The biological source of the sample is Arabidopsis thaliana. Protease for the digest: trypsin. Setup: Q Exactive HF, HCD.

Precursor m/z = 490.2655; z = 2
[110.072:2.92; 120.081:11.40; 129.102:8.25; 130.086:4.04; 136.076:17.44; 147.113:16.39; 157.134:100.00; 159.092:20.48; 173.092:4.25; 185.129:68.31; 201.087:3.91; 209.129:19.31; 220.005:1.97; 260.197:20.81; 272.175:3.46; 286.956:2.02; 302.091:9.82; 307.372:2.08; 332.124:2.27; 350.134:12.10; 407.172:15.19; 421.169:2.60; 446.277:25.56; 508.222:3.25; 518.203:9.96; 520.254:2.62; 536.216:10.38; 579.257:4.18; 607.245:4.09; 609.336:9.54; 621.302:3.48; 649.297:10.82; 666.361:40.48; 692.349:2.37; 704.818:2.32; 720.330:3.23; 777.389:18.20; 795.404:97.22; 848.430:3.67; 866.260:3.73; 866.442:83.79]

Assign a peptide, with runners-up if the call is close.
  LAEGYWLK, 0.99

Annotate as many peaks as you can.
147.113 = y1 +K | 260.197 = y2 +L | 446.277 = y3 +W | 609.336 = y4 +Y | 666.361 = y5 +G | 795.404 = y6 +E | 866.442 = y7 +A | 185.129 = b2 +LA | 720.330 = b6 | 129.102 = y1-H2O | 130.086 = y1-NH3 | 777.389 = y6-H2O | 848.430 = y7-H2O | 157.134 = a2 | 173.092 = AE-CO internal | 201.087 = AE internal | 332.124 = EGY-H2O internal | 350.134 = EGY internal | 407.172 = GYW internal | 421.169 = AEGY internal | 520.254 = GYWL internal | 536.216 = EGYW internal | 136.076 = Imm-Y | 159.092 = Imm-W

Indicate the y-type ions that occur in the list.
y1, y2, y3, y4, y5, y6 and y7.

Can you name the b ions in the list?
b2 and b6.

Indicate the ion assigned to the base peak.
The peak at m/z 157.134 is the ion a2, which here means the first 2 residues (LA), charge 1+, minus CO.